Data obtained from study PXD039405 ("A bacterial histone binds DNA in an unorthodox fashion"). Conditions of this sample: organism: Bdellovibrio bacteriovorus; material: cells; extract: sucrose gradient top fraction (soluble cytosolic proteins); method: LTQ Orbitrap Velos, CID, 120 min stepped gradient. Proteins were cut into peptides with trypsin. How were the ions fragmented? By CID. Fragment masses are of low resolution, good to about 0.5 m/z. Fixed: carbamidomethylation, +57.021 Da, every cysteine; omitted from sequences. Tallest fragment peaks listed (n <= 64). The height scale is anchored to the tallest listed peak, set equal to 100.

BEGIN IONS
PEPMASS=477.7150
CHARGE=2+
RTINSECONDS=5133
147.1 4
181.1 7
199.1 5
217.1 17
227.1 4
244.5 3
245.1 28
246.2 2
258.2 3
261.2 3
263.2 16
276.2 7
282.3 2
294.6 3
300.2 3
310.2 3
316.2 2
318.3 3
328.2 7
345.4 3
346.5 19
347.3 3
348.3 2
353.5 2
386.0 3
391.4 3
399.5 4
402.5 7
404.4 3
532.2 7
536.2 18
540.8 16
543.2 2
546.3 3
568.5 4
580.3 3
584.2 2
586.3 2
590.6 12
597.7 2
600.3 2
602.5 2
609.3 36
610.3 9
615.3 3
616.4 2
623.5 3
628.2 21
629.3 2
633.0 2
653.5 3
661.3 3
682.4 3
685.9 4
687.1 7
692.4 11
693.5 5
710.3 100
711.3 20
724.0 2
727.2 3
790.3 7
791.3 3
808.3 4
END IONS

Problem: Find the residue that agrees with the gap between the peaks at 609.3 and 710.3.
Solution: A residue mass of 101.0, that of threonine (T), matches the observed gap of 101.0.

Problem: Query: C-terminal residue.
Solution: K (lysine).

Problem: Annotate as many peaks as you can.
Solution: 147.1 [y1]; 276.2 [y2]; 609.3 [y4]; 710.3 [y5]; 245.1 [b2]; 808.3 [b6]; 258.2 [y2-H2O]; 692.4 [y5-H2O]; 227.1 [b2-H2O]; 328.2 [b3-H2O]; 661.3 [b5-H2O]; 790.3 [b6-H2O]; 217.1 [a2]; 610.3 [y4 isotope]; 693.5 [y5-H2O isotope]; 711.3 [y5 isotope]; 791.3 [b6-H2O isotope]

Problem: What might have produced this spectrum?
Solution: DETFWEK - 0.90

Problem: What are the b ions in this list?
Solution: b2 and b6.